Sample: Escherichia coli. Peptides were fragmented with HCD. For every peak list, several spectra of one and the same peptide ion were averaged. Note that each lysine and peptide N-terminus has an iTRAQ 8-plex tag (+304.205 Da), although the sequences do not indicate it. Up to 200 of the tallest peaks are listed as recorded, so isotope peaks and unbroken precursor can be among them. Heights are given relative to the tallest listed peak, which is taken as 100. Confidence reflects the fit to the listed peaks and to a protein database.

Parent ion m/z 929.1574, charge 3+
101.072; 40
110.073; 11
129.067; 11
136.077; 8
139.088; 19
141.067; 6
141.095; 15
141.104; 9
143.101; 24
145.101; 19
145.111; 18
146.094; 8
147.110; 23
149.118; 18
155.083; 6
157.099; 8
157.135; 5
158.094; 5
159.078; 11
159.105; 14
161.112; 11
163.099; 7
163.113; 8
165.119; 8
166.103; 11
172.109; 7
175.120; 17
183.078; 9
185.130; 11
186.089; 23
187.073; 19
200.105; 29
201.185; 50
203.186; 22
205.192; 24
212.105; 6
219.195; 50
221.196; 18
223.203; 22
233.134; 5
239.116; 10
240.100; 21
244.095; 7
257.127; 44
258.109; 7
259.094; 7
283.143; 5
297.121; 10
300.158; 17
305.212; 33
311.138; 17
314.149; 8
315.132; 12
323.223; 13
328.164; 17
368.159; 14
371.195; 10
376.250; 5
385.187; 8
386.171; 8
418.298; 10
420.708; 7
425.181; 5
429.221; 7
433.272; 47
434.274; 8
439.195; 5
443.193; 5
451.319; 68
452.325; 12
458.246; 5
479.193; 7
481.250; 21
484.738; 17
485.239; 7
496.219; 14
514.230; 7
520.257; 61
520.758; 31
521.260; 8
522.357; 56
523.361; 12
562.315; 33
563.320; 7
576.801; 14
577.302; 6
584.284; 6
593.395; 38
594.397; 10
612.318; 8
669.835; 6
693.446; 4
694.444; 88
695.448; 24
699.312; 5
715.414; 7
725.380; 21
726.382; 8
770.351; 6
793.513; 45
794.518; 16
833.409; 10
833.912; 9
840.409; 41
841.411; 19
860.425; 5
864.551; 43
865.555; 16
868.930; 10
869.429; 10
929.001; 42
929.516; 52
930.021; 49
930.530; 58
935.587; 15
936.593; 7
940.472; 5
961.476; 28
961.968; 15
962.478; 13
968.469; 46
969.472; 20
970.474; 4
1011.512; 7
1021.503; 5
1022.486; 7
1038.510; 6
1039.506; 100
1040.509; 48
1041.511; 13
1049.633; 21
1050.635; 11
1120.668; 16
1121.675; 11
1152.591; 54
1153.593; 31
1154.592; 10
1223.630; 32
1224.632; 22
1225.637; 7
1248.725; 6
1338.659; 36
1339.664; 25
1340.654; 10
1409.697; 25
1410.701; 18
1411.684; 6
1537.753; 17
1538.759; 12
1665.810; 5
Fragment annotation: y1 +K (451.32) | y2 +A (522.36) | y3 +A (593.40) | y4 +T (694.44) | y5 +V (793.51) | y6 +A (864.55) | y7 +A (935.59) | y8 +N (1049.63) | y9 +A (1120.67) | y10 +Q (1248.73) | b1 +Q (433.27) | b2 +E (562.32) | b3 +Y (725.38) | b4 +D (840.41) | b5 +Q (968.47) | b6 +A (1039.51) | b7 +L (1152.59) | b8 +A (1223.63) | b9 +D (1338.66) | b10 +A (1409.70) | b11 +Q (1537.75) | b12 +Q (1665.81) | y12-H2O++ (715.41) | b6-H2O (1021.50) | b6-NH3 (1022.49) | a5 (940.47) | a6 (1011.51) | int. AL-CO (157.14) | int. AN-CO (158.09) | int. AD-CO (159.08) | int. QA-CO (172.11) | int. AL (185.13) | int. AN (186.09) | int. AD (187.07) | int. QA (200.11) | int. DQ (244.10) | int. QQ (257.13) | int. ADA (258.11) | int. LAD (300.16) | int. QAN (314.15) | int. DQA (315.13) | int. AQQ (328.16) | int. ALAD (371.20) | int. QANA (385.19) | int. ADAQ (386.17) | int. DAQQ (443.19) | Imm-Q (101.07) | Imm-Y (136.08) | whole tag (305.21) | b1 isotope (434.27) | y1 isotope (452.33) | y2 isotope (523.36) | b2 isotope (563.32) | y3 isotope (594.40) | y4 isotope (695.45) | b3 isotope (726.38) | y5 isotope (794.52) | b4 isotope (841.41) | y6 isotope (865.56) | y7 isotope (936.59) | b5 isotope (969.47) | b5 2nd isotope (970.47) | b6 isotope (1040.51) | b6 2nd isotope (1041.51) | y8 isotope (1050.64) | y9 isotope (1121.68) | b7 isotope (1153.59) | b7 2nd isotope (1154.59) | b8 isotope (1224.63) | b8 2nd isotope (1225.64) | b9 isotope (1339.66) | b9 2nd isotope (1340.65) | b10 isotope (1410.70) | b10 2nd isotope (1411.68) | b11 isotope (1538.76)
Top candidate: QEYDQALADAQQANAAVTAAK
Posterior probability: 0.99
Explained intensity: 58%; Backbone bonds with an ion: 20 of 20; From protein: Multidrug efflux pump subunit AcrA (acrA, P0AE06); Residues the ladder does not order: none